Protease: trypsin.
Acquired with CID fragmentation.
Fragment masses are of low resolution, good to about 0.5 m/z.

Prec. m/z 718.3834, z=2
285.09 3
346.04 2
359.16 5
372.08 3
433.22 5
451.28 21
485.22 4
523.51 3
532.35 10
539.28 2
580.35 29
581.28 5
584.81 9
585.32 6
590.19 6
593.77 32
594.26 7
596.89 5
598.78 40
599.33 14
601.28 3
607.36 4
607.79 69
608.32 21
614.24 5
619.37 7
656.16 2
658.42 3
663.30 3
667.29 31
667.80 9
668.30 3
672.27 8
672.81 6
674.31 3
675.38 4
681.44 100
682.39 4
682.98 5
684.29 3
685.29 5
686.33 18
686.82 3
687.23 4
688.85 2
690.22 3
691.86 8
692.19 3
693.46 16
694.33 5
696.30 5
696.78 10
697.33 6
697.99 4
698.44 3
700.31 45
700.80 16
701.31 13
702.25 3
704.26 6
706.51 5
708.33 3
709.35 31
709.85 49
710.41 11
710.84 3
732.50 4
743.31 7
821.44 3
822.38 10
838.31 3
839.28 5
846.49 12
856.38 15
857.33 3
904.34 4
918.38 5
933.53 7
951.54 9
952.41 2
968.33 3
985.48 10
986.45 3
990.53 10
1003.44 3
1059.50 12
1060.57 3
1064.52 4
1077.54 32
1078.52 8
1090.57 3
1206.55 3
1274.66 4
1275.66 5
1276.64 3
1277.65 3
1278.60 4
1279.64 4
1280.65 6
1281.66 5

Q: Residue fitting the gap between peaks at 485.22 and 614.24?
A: The gap is 129.02, which matches glutamate (E), residue mass 129.04.

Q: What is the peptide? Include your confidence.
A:
1) NEQLEEIEK(tmtpro), probability 0.99

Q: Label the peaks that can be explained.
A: 372.08: b3, 451.28: y1, 485.22: b4, 580.35: y2, 581.28: y2 13C, 614.24: b5, 675.38: y3-H2O, 693.46: y3, 694.33: y3 13C, 709.85: p-H2O 2+, 743.31: b6, 822.38: y4, 838.31: b7-H2O, 839.28: b7-NH3, 856.38: b7, 857.33: b7 13C, 933.53: y5-H2O, 951.54: y5, 952.41: y5 13C, 968.33: b8-NH3, 985.48: b8, 986.45: b8 13C, 1064.52: y6

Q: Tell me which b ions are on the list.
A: b3, b4, b5, b6, b7 and b8.

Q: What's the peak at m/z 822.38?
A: The ion at m/z 822.38 is y4, corresponding to the last 4 residues (EIEK), charge 1+.

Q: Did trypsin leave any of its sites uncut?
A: Missed sites: 0.

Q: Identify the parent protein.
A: Nesprin-2 (SYNE2, Q8WXH0), residues 2452 to 2460.